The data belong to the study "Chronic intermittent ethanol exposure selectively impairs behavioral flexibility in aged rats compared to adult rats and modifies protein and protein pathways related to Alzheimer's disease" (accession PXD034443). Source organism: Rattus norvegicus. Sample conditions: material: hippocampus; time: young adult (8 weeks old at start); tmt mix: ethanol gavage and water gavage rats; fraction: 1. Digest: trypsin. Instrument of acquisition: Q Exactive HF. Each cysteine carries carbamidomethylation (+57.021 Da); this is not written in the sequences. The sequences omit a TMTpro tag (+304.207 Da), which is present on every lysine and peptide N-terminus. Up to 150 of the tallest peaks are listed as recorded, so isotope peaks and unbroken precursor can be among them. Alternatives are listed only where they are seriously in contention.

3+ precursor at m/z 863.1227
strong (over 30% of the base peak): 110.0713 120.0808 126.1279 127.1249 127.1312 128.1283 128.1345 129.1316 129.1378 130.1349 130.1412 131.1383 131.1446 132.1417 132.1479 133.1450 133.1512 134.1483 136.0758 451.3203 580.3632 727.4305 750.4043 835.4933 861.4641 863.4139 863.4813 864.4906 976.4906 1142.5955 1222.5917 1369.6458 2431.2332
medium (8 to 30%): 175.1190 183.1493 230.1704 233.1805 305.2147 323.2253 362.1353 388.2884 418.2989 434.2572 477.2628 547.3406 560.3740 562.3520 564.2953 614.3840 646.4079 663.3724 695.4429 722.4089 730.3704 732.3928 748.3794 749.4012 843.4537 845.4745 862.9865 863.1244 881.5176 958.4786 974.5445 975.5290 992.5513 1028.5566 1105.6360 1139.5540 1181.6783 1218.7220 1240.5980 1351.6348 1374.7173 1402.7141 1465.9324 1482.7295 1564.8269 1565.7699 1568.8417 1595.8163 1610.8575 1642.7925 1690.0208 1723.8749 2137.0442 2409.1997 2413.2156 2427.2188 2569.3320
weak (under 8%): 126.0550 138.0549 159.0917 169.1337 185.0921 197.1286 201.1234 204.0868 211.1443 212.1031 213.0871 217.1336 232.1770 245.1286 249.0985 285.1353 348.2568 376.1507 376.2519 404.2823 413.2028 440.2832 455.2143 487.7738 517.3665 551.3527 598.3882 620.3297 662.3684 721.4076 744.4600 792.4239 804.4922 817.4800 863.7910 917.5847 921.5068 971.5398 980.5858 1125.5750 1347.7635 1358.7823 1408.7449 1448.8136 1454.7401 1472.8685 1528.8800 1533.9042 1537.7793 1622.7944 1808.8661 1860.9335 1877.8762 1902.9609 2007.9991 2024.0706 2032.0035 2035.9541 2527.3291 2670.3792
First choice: GDSPSIDYTELLQHFEK
ID confidence: near certain
Also possible: none in contention
Modified residues: only the fixed ones; Precursor error: -0.0 ppm; Explained intensity: 66%; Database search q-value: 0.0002; Taxon: Rattus norvegicus; Observed mass: 2586.346 Da; Residues the ladder does not order: G1-D2, P4-S5
Labelled peaks: 128.1283 tag reporter, 132.1479 tag reporter, 129.1378 tag reporter, 127.1312 tag reporter, 126.1279 tag reporter, 127.1249 tag reporter, 131.1383 tag reporter, 130.1412 tag reporter, 129.1316 tag reporter, 128.1345 tag reporter, 131.1446 tag reporter, 976.4906 b_7, 133.1450 tag reporter, 134.1483 tag reporter, 130.1349 tag reporter, 132.1417 tag reporter, 133.1512 tag reporter, 727.4305 y_3, 110.0713 Imm-H, 451.3203 y_1, 136.0758 Imm-Y, 580.3632 y_2, 861.4641 b_6, 120.0808 Imm-F, 1369.6458 b_10, 1222.5917 b_9-H2O, 564.2953 b_3, 305.2147 tag ion, 1139.5540 b_8, 1240.5980 b_9, 477.2628 b_2, 748.3794 b_5, 1351.6348 b_10-H2O, 1105.6360 y_6, 1482.7295 b_11, 992.5513 y_5, 863.1244 precursor^3, 1218.7220 y_7, 975.5290 y_5-NH3, 974.5445 y_5-H2O, 1595.8163 b_12, 730.3704 b_5-H2O, 562.3520 y_2-H2O, 958.4786 b_7-H2O, 1723.8749 b_13, 843.4537 b_6-H2O, 2137.0442 b_16, 413.2028 int. PSID, 487.7738 y_5-H2O^2, 2007.9991 b_15, 1454.7401 a_11, 1860.9335 b_14, 2024.0706 y_14, 285.1353 int. HF, 1347.7635 y_8, 201.1234 int. SI, 185.0921 int. SP, 1448.8136 y_9